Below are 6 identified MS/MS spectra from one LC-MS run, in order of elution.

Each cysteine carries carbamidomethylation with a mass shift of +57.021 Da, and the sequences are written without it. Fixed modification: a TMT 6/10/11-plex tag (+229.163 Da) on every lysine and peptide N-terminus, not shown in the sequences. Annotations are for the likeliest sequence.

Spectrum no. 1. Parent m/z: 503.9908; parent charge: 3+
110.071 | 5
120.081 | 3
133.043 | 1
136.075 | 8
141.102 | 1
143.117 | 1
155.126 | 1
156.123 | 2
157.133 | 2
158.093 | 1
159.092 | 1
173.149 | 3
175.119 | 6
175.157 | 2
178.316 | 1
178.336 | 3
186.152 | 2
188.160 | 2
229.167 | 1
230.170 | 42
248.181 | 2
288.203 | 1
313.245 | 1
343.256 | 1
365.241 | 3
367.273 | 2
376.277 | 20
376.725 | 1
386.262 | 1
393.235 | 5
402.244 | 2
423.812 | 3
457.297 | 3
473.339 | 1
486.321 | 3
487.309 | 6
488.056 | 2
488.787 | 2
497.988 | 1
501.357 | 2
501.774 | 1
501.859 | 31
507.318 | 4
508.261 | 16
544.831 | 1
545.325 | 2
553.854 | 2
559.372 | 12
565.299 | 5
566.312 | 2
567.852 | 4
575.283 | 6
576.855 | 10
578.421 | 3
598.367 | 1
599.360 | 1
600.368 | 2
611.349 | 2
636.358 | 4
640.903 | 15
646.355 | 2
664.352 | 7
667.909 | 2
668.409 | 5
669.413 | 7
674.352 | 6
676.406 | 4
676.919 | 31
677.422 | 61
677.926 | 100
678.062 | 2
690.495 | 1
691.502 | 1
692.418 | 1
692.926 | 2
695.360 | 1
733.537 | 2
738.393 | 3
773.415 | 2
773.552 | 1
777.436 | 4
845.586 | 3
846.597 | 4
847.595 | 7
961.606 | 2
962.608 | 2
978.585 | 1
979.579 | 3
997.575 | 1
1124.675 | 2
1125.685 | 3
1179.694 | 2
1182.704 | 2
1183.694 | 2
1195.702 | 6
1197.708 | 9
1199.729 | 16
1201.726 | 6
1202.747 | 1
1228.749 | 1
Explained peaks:
immonium Y: 136.075
whole tag: 230.170
a1: 365.241
y2²⁺: 367.273
y1: 376.277
b1: 393.235
y3²⁺: 423.812
precursor-H2O³⁺: 497.988
y5²⁺: 501.859
b2: 508.261
y6²⁺: 559.372
b6²⁺: 567.852
a4: 636.358
b4: 664.352
y2: 733.537
b5: 777.436
Matches:
- YDGVIKK (confidence 99%)
Modified residues: only the fixed ones
Formula: C62[13C]12H123N12[15N]3O17
Theoretical neutral mass: 1508.9535 Da
Neutral mass: 1508.951 Da

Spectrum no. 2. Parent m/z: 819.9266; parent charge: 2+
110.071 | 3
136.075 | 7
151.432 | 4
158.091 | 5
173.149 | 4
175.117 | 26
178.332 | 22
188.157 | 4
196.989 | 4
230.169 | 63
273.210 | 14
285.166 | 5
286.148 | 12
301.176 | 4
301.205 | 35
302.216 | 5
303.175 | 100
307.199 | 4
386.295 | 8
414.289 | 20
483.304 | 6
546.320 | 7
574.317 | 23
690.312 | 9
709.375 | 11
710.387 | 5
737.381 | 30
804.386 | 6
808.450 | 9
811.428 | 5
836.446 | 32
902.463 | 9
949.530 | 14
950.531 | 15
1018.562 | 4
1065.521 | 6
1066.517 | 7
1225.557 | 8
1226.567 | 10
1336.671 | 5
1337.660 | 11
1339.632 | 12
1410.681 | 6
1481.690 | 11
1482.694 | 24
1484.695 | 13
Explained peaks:
immonium Y: 136.075
y1-NH3: 158.091
y1: 175.117
whole tag: 230.169
a1: 273.210
y2-H2O: 285.166
y2-NH3: 286.148
b1: 301.205
y2: 303.175
a2: 386.295
b2: 414.289
a3: 546.320
b3: 574.317
y6: 690.312
b4: 737.381
a5: 808.450
b5: 836.446
y8: 902.463
b6: 949.530
b6 iso1: 950.531
b7-H2O: 1018.562
y9: 1065.521
y9 iso1: 1066.517
y10: 1225.557
y10 iso1: 1226.567
b10: 1336.671
Matches:
- ALCYVISGQDQR (confidence 99%)
Modified residues: only the fixed ones
Formula: C67[13C]4H116N19[15N]O22S
Theoretical neutral mass: 1637.8398 Da
Neutral mass: 1637.839 Da

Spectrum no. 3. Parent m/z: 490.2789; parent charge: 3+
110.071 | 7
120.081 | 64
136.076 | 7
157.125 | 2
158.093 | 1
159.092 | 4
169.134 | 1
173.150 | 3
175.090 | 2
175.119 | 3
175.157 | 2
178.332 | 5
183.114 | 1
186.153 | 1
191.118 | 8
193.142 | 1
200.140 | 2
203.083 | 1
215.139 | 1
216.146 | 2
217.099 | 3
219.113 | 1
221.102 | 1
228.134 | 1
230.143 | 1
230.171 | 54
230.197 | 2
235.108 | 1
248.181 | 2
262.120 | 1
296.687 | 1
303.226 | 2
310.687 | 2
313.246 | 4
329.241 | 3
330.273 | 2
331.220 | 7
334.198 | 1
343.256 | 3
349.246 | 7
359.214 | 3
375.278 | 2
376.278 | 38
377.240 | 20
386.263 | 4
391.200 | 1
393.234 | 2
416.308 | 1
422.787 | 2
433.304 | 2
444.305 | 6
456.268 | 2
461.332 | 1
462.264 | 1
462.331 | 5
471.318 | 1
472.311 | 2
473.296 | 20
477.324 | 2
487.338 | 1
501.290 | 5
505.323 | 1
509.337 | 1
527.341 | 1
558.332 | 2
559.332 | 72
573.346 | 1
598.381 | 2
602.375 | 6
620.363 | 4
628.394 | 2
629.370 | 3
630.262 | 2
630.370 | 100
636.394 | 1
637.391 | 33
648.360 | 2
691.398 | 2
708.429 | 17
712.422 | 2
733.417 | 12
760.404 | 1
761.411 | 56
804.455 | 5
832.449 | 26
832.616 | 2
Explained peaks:
immonium F: 120.081
int(AF-CO): 191.118
int(AF): 219.113
whole tag: 230.171
int(FN): 262.120
a1: 303.226
y3-NH3²⁺: 310.687
b1: 331.220
y1: 376.278
a2: 416.308
b2: 444.305
y2-H2O: 472.311
y2-NH3: 473.296
b3: 559.332
a4: 602.375
y3-NH3: 620.363
b4: 630.370
y3: 637.391
y4-NH3: 691.398
y4: 708.429
a5: 733.417
b5: 761.411
a6: 804.455
b6: 832.449
Matches:
- TLDAMAFNK (confidence 99%)
Modified residues: only the fixed ones
Formula: C60[13C]8H111N13[15N]2O18S
Theoretical neutral mass: 1467.8161 Da
Neutral mass: 1467.815 Da

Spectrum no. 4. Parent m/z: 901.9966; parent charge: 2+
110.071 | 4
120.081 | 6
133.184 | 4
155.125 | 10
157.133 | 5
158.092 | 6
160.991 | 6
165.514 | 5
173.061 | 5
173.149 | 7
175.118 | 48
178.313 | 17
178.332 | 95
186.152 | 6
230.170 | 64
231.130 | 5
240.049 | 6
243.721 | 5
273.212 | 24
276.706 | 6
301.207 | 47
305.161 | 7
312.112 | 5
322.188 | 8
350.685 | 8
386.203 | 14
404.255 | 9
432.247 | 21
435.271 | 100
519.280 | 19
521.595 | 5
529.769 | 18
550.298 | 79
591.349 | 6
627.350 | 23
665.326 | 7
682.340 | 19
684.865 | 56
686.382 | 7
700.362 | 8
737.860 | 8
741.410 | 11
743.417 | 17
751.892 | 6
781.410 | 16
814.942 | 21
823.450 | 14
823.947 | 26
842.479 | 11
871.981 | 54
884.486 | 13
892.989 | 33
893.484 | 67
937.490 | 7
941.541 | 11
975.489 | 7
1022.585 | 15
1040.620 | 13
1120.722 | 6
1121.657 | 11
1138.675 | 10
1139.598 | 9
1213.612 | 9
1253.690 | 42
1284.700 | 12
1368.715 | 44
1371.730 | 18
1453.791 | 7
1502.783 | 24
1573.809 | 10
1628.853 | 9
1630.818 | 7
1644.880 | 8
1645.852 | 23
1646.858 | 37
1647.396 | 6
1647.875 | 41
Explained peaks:
immonium F: 120.081
y1-NH3: 158.092
y1: 175.118
whole tag: 230.170
a1: 273.212
b1: 301.207
y2-NH3: 305.161
y2: 322.188
a2: 404.255
b2: 432.247
y3: 435.271
b3: 519.280
y4: 550.298
b7²⁺: 627.350
y5: 665.326
b4: 682.340
b8²⁺: 684.865
y9²⁺: 686.382
b9²⁺: 741.410
y10²⁺: 751.892
b5: 781.410
b10²⁺: 814.942
precursor-H2O²⁺: 892.989
precursor-NH3²⁺: 893.484
y6: 1022.585
y7: 1121.657
b6: 1138.675
b7: 1253.690
y8: 1284.700
b8: 1368.715
y9: 1371.730
y10: 1502.783
b10: 1628.853
Matches:
- AMSYVKDDIFR (confidence 99%)
Modified residues: only the fixed ones
Formula: C76[13C]8H133N17[15N]2O22S
Theoretical neutral mass: 1801.9802 Da
Neutral mass: 1801.979 Da

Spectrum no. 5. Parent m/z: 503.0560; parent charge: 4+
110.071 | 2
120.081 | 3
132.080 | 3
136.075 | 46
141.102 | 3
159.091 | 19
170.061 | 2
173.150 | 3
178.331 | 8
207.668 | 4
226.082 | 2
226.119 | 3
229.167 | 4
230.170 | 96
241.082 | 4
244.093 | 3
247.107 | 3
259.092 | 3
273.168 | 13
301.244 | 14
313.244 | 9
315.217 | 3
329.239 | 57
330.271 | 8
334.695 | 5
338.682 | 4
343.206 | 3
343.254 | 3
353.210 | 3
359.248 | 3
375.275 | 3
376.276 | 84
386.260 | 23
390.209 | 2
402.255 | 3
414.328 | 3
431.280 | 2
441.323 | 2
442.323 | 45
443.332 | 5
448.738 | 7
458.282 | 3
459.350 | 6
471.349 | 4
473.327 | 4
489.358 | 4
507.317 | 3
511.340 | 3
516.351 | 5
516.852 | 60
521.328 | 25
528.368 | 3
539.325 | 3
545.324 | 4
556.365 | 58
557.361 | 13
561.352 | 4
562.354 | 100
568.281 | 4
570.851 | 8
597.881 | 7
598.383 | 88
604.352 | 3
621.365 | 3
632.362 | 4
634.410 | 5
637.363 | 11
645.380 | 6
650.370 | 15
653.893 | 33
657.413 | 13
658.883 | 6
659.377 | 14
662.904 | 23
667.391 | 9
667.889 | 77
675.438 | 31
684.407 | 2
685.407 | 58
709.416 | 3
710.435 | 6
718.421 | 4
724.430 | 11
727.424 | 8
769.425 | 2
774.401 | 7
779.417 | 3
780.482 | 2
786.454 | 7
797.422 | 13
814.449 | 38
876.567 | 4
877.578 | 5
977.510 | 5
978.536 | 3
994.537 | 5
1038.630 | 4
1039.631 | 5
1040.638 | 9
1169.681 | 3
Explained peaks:
immonium Y: 136.075
immonium W: 159.091
int(NE-H2O): 226.082
whole tag: 230.170
int(EE-H2O): 241.082
int(NE): 244.093
int(EE): 259.092
y2-NH3²⁺: 273.168
a1: 301.244
b1: 329.239
y1-NH3: 359.248
y1: 376.276
a2: 414.328
b2: 442.323
int(KI): 471.349
y4²⁺: 516.852
int(YK): 521.328
a3: 528.368
y2-NH3: 545.324
b3: 556.365
y2: 562.354
y5²⁺: 598.383
int(EYK-H2O): 632.362
int(YKI): 634.410
int(EYK): 650.370
y6-H2O²⁺: 653.893
a4: 657.413
b7-H2O²⁺: 658.883
b7-NH3²⁺: 659.377
y6²⁺: 662.904
b4-H2O: 667.391
b7²⁺: 667.889
y3: 675.438
b4: 685.407
y7-H2O²⁺: 718.421
b8²⁺: 724.430
y7²⁺: 727.424
int(EEYK): 779.417
a5: 786.454
b5-NH3: 797.422
b5: 814.449
b6: 977.510
Matches:
- VINEEYKIWK (confidence 99%)
Modified residues: only the fixed ones
Formula: C87[13C]12H156N17[15N]3O23
Theoretical neutral mass: 2008.1966 Da
Neutral mass: 2008.195 Da

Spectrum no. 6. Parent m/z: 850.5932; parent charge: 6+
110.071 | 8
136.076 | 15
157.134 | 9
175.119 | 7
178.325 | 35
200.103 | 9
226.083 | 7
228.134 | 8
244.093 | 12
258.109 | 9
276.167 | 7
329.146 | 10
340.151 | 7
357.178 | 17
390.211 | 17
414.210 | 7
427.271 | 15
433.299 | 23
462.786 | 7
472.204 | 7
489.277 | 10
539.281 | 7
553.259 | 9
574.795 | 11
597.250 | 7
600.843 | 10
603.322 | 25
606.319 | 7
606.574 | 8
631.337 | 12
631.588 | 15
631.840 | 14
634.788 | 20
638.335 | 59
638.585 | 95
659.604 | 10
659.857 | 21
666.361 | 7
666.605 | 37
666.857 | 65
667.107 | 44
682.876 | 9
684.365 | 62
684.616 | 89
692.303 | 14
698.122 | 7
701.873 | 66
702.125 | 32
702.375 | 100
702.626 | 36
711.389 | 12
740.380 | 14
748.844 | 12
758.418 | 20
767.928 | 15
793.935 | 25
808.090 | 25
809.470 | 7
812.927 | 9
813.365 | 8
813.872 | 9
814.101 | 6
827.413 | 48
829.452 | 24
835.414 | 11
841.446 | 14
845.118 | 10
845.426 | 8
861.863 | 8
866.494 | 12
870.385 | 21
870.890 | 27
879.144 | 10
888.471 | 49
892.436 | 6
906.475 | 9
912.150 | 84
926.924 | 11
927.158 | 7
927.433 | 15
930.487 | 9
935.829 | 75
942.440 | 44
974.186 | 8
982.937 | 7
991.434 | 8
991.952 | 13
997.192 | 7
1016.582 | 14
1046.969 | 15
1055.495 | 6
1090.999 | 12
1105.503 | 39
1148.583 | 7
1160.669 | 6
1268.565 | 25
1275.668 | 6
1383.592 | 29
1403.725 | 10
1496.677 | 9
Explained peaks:
immonium H: 110.071
immonium Y: 136.076
y1: 175.119
int(AQ): 200.103
int(LN): 228.134
int(QD): 244.093
int(EQ): 258.109
y2: 276.167
int(AQE): 329.146
int(VEQ): 357.178
y3: 390.211
y7²⁺: 414.210
b3²⁺: 427.271
b4²⁺: 462.786
int(NELD): 472.204
y4: 489.277
y9²⁺: 553.259
b6²⁺: 600.843
y5: 603.322
y10²⁺: 634.788
y11²⁺: 692.303
b8²⁺: 701.873
b8²⁺ iso1: 702.375
y6: 740.380
y12²⁺: 748.844
b9²⁺: 758.418
b10²⁺: 793.935
b17³⁺: 808.090
y13²⁺: 813.365
y13²⁺ iso1: 813.872
y7: 827.413
b11²⁺: 829.452
y14²⁺: 870.385
y14²⁺ iso1: 870.890
b19³⁺: 888.471
b20³⁺: 912.150
y15²⁺: 926.924
y15²⁺ iso1: 927.433
b21³⁺: 935.829
y8: 942.440
y16-NH3²⁺: 982.937
y17-NH3²⁺: 1046.969
y18²⁺: 1090.999
y9: 1105.503
y10: 1268.565
b18²⁺: 1275.668
y11: 1383.592
y12: 1496.677
Matches:
- KHEAFESDLAAHQDRVEQIAAIAQELNELDYYDSHNVNTR (confidence 99%)
Modified residues: only the fixed ones
Formula: C215[13C]8H343N61[15N]2O74
Theoretical neutral mass: 5097.5222 Da
Neutral mass: 5097.516 Da

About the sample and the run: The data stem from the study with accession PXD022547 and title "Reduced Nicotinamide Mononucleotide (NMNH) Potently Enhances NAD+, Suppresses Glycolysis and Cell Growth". The sample was obtained from Homo sapiens. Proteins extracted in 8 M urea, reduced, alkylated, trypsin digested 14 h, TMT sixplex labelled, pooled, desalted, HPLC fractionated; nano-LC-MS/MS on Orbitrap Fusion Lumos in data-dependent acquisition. The sample: material: cultured cells. Digest: trypsin. Instrument: Orbitrap Fusion Lumos (fragmentation by HCD).